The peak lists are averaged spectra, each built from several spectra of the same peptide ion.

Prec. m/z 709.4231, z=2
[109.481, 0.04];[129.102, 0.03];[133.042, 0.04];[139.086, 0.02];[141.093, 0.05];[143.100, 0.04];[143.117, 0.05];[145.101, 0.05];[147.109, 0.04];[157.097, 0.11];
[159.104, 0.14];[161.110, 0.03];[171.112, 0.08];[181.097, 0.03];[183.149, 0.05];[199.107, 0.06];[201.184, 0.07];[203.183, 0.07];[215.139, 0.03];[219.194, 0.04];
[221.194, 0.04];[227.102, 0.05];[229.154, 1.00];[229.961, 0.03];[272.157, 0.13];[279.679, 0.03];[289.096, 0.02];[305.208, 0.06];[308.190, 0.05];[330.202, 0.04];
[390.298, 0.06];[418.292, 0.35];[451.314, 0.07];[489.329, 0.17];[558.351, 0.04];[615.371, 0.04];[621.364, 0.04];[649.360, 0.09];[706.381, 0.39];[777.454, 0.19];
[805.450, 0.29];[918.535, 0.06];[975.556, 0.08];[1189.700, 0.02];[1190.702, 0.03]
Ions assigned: 129.102 (GV-CO internal) | 133.042 (immonium C(cam)) | 143.117 (IG-CO internal) | 157.097 (GV internal) | 171.112 (IG internal) | 181.097 (TP-H2O internal) | 199.107 (TP internal) | 215.139 (LT internal) | 229.154 (y_2) | 272.157 (GLT internal) | 289.096 (AC[Carbamidomethyl]G internal) | 305.208 (intact tag) | 330.202 (y_3) | 390.298 (a_1) | 418.292 (b_1) | 489.329 (b_2) | 621.364 (a_3) | 649.360 (b_3) | 706.381 (b_4) | 777.454 (a_5) | 805.450 (b_5) | 918.535 (b_6) | 975.556 (b_7) | 1189.700 (b_9) | 1190.702 (b_9 isotope)
Candidates:
- [iTRAQ8plex]-LAC[Carbamidomethyl]GVIGLTPL (99%)
Mods: an iTRAQ 8-plex tag on the N-terminus and carbamidomethylation on C3
Theoretical neutral mass: 1416.8317 Da
Intensity explained: 78%
Bond coverage: 9 of 10
Protein: Superoxide dismutase [Cu-Zn] 2, chloroplastic (CSD2, O78310)
Location: 206-216
Organism: Arabidopsis thaliana

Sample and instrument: The biological source of the sample is Arabidopsis thaliana. The peptide ions were fragmented by HCD.